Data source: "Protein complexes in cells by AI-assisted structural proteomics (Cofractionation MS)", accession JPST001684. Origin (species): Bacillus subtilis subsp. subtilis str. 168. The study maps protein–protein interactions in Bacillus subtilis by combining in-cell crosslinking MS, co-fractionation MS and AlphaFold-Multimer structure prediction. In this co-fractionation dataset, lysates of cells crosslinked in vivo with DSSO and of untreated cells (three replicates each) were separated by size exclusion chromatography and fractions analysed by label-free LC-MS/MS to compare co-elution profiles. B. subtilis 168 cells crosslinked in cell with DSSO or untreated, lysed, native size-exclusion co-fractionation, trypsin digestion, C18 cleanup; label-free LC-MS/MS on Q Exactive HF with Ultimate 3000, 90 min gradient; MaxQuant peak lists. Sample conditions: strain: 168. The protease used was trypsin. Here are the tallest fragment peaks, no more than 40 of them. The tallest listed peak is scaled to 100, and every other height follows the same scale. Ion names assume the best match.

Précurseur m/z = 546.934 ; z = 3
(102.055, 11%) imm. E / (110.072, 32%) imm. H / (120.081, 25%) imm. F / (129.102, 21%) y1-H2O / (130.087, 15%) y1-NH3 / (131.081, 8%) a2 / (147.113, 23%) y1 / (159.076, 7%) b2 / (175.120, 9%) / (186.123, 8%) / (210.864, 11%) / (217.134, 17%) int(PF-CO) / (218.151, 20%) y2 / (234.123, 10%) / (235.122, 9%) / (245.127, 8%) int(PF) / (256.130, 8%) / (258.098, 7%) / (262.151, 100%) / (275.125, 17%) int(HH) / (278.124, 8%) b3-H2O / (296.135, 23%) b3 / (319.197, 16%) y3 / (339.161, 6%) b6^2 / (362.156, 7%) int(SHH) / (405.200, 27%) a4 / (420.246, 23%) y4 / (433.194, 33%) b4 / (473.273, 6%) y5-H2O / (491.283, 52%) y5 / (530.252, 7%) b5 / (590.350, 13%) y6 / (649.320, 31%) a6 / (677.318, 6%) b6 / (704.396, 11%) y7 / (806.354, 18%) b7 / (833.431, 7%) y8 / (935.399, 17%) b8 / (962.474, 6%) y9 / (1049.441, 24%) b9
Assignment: ASHHPFEENVATTAK
ID confidence: very high, 99%
Alternative assignments: none in contention
PTMs: none
Molecular formula: C71H107N21O24
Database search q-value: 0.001
Protein match: Probable fructose-bisphosphate aldolase (fbaA, P13243)
Protein's organism: Bacillus subtilis
Peptide ends: one end was not made by the enzyme
Order not fixed by the main ion series: A1-S2